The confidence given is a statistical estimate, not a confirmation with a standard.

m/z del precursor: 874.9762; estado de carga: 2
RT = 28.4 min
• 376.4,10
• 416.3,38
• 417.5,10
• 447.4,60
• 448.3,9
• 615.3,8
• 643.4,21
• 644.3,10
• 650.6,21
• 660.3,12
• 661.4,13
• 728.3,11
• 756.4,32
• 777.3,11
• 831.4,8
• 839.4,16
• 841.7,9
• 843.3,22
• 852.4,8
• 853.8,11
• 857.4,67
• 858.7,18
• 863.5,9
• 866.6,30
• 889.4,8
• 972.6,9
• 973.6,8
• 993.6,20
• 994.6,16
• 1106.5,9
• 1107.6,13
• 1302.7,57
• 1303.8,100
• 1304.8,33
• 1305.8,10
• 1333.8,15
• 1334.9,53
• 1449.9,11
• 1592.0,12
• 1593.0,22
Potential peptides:
* [+229.1629]-ADGK[+42.0106]ISEQSDAK[+229.1629], probability 99%
Theoretical neutral mass: 1747.9358 Da
Mass error: +1.2 ppm
Share of listed intensity explained: 40%
Protein: ATP synthase F(1) complex subunit alpha, mitochondrial (ATP5F1A, P25705)
Location: 528-539
Order not fixed by the main ion series: A1-D2, G3-K4, S6-E7, Q8-D10
Fragment assignments: {"y1": 376.4, "y2": 447.4, "y5": 777.3, "y7": 993.6, "y8": 1106.5, "y10": 1333.8, "b2": 416.3, "b4": 643.4, "b5": 756.4, "b7": 972.6, "b10": 1302.7, "y6-NH3": 889.4, "a4": 615.3, "b2 iso1": 417.5, "y2 iso1": 448.3, "b4 iso1": 644.3, "y7 iso1": 994.6}

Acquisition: Species sampled: Homo sapiens. Recorded for this sample: material: cells; health: high grade serous ovarian cancer; extract: acetyl-lysine peptide enrichment (acetylome); multiplexed conditions: cell line pairs (platinum-sensitive and resistant), carboplatin 8 h, 24 h or vehicle, plus bridge channel. The sample was digested using trypsin. Fragmentation: CID; instrument: Orbitrap Fusion. MS2 resolution: low (0.5 m/z tolerance).